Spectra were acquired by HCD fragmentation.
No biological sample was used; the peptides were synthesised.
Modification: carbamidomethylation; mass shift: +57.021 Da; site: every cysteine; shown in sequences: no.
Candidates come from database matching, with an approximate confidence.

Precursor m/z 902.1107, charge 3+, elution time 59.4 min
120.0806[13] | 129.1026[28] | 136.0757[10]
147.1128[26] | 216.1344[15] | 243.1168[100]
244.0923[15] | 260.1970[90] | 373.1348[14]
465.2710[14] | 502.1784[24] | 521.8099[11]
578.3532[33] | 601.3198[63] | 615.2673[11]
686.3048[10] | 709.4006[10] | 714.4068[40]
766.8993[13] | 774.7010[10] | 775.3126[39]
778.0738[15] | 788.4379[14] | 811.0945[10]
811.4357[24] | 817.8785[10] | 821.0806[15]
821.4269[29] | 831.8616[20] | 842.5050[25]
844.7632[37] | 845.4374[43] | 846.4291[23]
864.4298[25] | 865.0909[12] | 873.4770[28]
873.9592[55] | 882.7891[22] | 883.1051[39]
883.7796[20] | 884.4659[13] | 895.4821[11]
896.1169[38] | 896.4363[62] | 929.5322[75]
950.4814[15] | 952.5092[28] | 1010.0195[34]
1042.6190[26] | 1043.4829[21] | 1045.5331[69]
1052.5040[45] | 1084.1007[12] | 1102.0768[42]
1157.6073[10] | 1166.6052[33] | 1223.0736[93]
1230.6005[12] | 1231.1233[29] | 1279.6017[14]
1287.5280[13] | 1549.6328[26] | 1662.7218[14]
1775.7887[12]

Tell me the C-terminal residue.
Lysine (K)

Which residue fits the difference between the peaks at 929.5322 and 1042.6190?
The distance between the peaks is 113.0868, which fits the residue mass of leucine or isoleucine (L/I), 113.0841.

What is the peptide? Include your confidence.
GDAEEIADHWYFDLLSKLPEDLK (prob. 99%)

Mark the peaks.
1223.0736: b21^2
260.1970: y2
929.5322: y8
1045.5331: y17^2
601.3198: y5
896.4363: precursor-NH3^3
1052.5040: b18^2
1102.0768: y18^2
714.4068: y6
883.1051: y22^3
775.3126: b13^2
896.1169: precursor-H2O^3
844.7632: y21^3
1010.0195: y16^2
578.3532: y10^2
1166.6052: y19^2
1231.1233: y20^2
129.1026: y1-H2O
952.5092: y15^2
1042.6190: y9
1549.6328: b13
147.1128: y1
842.5050: y7
502.1784: b5
1043.4829: b18-H2O^2
831.8616: b14^2
244.0923: b3
216.1344: int(SK)
821.0806: y20^3
373.1348: b4
1279.6017: b22^2
1662.7218: b14
465.2710: y8^2
120.0806: immonium F
1287.5280: b11
1775.7887: b15
615.2673: b6
521.8099: y9^2
1157.6073: y19-H2O^2
709.4006: y12^2
686.3048: b7
136.0757: immonium Y